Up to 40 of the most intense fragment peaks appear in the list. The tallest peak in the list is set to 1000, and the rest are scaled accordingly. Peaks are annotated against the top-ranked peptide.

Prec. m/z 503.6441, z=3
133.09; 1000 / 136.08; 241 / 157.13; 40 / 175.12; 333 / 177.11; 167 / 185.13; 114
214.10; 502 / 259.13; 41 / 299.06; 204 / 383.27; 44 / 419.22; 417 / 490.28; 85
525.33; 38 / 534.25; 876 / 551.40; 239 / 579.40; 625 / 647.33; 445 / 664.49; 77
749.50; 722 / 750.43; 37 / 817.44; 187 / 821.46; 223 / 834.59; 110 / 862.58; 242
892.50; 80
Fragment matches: {"y5": 419.22, "y6 +D": 534.25, "y7 +I": 647.33, "y9 +GL": 817.44, "b3 +LRI": 383.27, "b5 +PV": 579.40, "b7 +IG": 749.50, "b8 +L": 862.58, "a5": 551.40, "a8": 834.59}
Best hit: LRIPVIGLIDSGGAK, probability 99%
Mods: none | Matched intensity: 55% | Bonds covered: 7 of 14 | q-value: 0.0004 | Stretches of unproven order: L1-I3, P4-V5, S11-K15

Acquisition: Conditions of this sample: organism: Homo sapiens (ancient); material: dental calculus; extract: demineralized, SP3 protein extraction. Proteins were subjected to digestion with trypsin. The measurements were made on Q Exactive.